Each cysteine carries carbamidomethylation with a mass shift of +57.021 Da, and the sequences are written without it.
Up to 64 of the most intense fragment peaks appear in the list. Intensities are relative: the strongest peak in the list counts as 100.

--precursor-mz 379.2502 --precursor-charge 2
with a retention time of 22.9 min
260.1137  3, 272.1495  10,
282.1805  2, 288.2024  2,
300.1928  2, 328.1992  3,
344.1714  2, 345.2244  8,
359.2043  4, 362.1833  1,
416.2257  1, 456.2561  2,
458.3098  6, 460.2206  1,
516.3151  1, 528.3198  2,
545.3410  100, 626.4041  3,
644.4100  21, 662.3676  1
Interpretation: IVSLLGR (0.99)
Mods: none
Molecular formula: C34H64N10O9
Calculated mass: 756.4858 Da
Precursor error: +0.1 ppm
Bond coverage: 4 of 6
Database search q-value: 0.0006
Protein: Serine/threonine protein kinase (MXAN_6183, Q1CZ59)
Position in protein: 21-27
Protein's organism: Myxococcus xanthus
Annotated peaks:
545.34  y5
644.41  y6
345.22  y3
458.31  y4
328.20  y3-NH3
626.40  y6-H2O
528.32  y5-NH3
282.18  b3-H2O
300.19  b3

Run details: Sample source (organism): Myxococcus xanthus DK 1622. The sample: strain: DK1622 background; material: cells. Digest: trypsin. Fragmentation: HCD; instrument: Orbitrap Exploris 480.